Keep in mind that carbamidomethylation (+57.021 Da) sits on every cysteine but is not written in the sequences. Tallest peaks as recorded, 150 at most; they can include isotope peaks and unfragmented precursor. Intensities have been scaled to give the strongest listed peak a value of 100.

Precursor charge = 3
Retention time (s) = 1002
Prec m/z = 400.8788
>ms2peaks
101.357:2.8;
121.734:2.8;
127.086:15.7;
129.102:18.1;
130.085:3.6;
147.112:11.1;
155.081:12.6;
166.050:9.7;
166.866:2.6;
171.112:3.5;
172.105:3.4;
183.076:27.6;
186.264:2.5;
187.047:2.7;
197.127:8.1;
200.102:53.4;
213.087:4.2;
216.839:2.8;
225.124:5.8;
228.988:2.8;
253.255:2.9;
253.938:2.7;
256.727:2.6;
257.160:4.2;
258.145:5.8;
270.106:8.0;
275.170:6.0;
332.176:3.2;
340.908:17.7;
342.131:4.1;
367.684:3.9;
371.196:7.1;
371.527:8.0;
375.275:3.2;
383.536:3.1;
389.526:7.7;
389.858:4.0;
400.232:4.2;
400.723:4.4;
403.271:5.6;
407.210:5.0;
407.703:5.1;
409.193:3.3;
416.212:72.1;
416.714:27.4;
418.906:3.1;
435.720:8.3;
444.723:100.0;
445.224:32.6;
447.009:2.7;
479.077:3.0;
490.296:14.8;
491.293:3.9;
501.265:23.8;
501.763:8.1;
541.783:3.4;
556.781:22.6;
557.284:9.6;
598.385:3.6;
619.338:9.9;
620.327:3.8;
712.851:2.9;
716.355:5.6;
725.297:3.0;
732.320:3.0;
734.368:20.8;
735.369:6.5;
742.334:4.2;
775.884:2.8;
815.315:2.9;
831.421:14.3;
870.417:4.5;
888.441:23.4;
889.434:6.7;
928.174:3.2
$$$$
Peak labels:
127.086 → int. GP-CO
129.102 → y1-H2O+
130.085 → y1-NH3+
147.112 → y1+
155.081 → int. GP
171.112 → int. LG
172.105 → a2+
183.076 → b2-NH3+
200.102 → b2+
213.087 → int. PD
257.160 → y2-H2O+
258.145 → y2-NH3+
270.106 → int. GPD
275.170 → y2+
342.131 → int. PDE
367.684 → y6++
407.210 → y7-H2O++
407.703 → y7-NH3++
416.212 → y7++
416.714 → y7++ iso1
435.720 → y8-H2O++
444.723 → y8++
445.224 → y8++ iso1
490.296 → y4+
501.265 → y9++
501.763 → y9++ iso1
556.781 → y10-NH3++
557.284 → y10-NH3++ iso1
619.338 → y5+
716.355 → y6-H2O+
734.368 → y6+
735.369 → y6+ iso1
831.421 → y7+
888.441 → y8+
Candidate: AQLGPDESKQK
How sure: 99%
Matched intensity: 77%; Protein match: Histidine--tRNA ligase, cytoplasmic (HARS1, P12081); Neutral mass: 1199.615 Da; Residues the ladder does not order: A1-Q2, S8-K9

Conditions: The origin of the sample is Homo sapiens. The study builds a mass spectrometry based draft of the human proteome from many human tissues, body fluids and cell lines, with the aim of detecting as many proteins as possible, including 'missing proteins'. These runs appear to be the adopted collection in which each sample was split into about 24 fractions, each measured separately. Digestion enzyme: trypsin. Precursors were fragmented using HCD.